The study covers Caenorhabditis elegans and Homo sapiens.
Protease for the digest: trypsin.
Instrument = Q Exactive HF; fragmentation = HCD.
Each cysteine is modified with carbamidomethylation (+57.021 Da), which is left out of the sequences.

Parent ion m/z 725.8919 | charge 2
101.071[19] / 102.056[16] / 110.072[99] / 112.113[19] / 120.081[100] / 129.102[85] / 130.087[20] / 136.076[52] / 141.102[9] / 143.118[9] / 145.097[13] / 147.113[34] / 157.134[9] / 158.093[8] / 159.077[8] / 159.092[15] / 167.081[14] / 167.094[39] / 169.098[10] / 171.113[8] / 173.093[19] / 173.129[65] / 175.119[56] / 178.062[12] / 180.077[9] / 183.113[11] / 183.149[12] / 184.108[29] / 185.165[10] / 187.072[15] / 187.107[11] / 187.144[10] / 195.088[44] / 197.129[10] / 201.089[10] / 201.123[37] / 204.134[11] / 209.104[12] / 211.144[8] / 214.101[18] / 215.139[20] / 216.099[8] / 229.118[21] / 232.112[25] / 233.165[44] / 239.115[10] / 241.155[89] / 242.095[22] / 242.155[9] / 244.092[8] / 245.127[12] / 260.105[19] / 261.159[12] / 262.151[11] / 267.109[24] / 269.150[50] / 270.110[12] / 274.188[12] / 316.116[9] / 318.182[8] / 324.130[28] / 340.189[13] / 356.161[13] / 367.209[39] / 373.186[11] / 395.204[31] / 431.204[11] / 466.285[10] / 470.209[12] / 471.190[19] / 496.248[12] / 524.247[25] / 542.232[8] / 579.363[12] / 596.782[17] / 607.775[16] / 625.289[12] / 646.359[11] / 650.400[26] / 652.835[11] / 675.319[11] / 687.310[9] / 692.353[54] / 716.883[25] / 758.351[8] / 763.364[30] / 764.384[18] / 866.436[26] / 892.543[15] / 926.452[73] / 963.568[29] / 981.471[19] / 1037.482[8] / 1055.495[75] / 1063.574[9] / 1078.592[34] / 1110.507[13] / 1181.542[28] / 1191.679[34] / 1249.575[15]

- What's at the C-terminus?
  Lysine [K].

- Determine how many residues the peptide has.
  The peptide is 12 residues long.

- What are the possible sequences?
  QMLDAEIAIYRK
Est. probability: 99%
Not ruled out: none found

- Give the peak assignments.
  101.071 → a1
102.056 → immonium E
129.102 → y1-H2O
130.087 → y1-NH3
136.076 → immonium Y
147.113 → y1
232.112 → a2
242.095 → b2-H2O
260.105 → b2
356.161 → b3-NH3
373.186 → b3
466.285 → y3
470.209 → b4-H2O
471.190 → b4-NH3
542.232 → b5-NH3
579.363 → y4
650.400 → y5
652.835 → b11++
716.883 → precursor-H2O++
963.568 → y8
1078.592 → y9
1191.679 → y10

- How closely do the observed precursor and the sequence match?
  The calculated m/z comes out at 725.8898, for an error of +2.9 ppm.